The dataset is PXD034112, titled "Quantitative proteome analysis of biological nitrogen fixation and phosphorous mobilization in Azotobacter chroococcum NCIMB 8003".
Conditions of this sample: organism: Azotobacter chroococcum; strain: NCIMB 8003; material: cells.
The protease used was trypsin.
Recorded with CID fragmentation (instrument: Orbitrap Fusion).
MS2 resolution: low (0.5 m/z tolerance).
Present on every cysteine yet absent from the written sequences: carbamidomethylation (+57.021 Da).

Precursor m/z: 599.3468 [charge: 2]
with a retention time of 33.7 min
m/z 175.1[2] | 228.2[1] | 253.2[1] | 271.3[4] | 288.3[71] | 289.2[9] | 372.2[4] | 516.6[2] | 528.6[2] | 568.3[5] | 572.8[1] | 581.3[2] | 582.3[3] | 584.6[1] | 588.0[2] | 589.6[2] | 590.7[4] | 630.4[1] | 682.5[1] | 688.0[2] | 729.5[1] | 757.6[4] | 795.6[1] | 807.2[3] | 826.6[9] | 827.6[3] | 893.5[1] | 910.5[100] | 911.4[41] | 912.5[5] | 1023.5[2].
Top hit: SQRPVNLDLR, 99%
Modified residues: none | Molecular formula: C50H88N18O16 | Theoretical neutral mass: 1196.6626 Da | Order not fixed by the main ion series: S1-R3, P4-V5, L7-D8
Explained peaks: 175.1 (y1), 288.3 (y2), 826.6 (y7), 372.2 (b3), 568.3 (b5), 682.5 (b6), 910.5 (b8), 1023.5 (b9), 271.3 (y2-NH3), 827.6 (y7 isotope), 911.4 (b8 isotope)